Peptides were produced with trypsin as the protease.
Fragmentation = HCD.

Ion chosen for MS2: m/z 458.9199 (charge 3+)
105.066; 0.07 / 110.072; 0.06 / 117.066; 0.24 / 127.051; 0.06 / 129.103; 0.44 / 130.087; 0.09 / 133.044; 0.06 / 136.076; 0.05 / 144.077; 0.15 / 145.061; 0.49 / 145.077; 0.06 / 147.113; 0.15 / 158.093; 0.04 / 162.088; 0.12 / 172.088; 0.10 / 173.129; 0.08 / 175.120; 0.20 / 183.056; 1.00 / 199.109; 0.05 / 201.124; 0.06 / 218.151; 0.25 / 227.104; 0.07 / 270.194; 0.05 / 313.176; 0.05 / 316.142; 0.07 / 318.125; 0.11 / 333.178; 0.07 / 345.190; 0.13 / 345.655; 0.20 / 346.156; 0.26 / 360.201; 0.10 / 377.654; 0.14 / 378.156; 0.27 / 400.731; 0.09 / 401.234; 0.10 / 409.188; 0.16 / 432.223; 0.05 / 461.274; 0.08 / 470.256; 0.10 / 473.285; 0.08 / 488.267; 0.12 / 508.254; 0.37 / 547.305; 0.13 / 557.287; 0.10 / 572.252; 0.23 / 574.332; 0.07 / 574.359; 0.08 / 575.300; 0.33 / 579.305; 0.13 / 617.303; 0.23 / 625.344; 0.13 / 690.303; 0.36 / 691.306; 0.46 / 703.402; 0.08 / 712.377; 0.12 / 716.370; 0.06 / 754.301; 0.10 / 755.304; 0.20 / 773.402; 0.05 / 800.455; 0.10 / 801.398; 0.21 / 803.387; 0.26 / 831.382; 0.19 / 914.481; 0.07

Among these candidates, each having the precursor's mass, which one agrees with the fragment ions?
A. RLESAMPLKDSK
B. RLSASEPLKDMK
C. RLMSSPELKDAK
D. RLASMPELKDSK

Option C.

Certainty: 0.99
Peak annotations: y1-H2O = 129.10 | b5 = 575.30 | y2 = 218.15 | b7 = 801.40 | y1 = 147.11 | b10²⁺ = 579.31 | a5 = 547.31 | b4 = 488.27 | b4-H2O = 470.26 | y7 = 800.46 | b5-H2O = 557.29 | b3 = 401.23 | y1-NH3 = 130.09 | y7²⁺ = 400.73 | y6 = 703.40 | y5 = 574.36 | y4 = 461.27 | b8 = 914.48 | y3 = 333.18 | y2-NH3 = 201.12 | a7 = 773.40 | b2 = 270.19